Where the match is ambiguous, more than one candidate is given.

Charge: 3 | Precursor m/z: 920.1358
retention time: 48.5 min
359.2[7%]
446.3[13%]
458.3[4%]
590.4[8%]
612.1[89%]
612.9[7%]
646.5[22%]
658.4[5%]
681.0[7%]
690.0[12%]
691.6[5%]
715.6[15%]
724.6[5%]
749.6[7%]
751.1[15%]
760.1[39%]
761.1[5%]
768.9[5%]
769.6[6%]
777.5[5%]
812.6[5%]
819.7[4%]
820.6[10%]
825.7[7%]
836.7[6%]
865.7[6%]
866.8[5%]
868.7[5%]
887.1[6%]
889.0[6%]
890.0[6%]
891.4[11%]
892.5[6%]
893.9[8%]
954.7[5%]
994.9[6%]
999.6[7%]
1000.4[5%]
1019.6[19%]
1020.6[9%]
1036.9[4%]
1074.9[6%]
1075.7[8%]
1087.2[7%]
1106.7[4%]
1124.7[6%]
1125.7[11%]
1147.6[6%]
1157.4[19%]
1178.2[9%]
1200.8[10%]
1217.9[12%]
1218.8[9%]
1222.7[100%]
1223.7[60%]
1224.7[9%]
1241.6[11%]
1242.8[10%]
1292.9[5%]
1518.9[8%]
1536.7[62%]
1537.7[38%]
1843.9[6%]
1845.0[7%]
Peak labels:
  359.2 y3
  446.3 y4
  458.3 y8^2+
  590.4 b3
  612.1 y11^2+
  646.5 b11^2+
  658.4 y6
  681.0 b12-18^2+
  690.0 b12^2+
  691.6 b4
  724.6 b13-18^2+
  760.1 b14-18^2+
  768.9 b14^2+
  820.6 b5
  891.4 b6
  892.5 b6 M+1
  1019.6 b8
  1020.6 b8 M+1
  1106.7 b9
  1125.7 y10
  1157.4 b21^2+
  1200.8 b22^2+
  1217.9 b10-17
  1218.8 b10-17 M+1
  1222.7 y11
  1223.7 y11 M+1
  1292.9 b24^2+
  1518.9 b14-18
  1536.7 b14
  1537.7 b14 M+1
  1843.9 b17
  1845.0 b17 M+1
Putative peptide: [iTRAQ8plex]-EGVTEAGASQGSSAPPLPC[Carbamidomethyl]VLSPSR
Probability: 99%
Cleavages seen: 15 of 24
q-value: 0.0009
Protein match: Arfaptin-1 (Arfip1, Q9JHU5)
Order not fixed by the main ion series: E1-V3, G7-A8, Q10-G11, S13-A14, P16-L17, P18-C19, V20-L21, P23-S24

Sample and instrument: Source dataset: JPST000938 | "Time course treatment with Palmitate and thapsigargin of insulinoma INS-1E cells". The origin of the sample is Rattus rattus. Sample details: material: INS-1E insulinoma cells; strain: INS-1E. The peptides result from digestion with trypsin. Tandem mass spectra were obtained on LTQ Orbitrap Velos by means of CID fragmentation. Expect fragment mass errors of up to 0.5 m/z.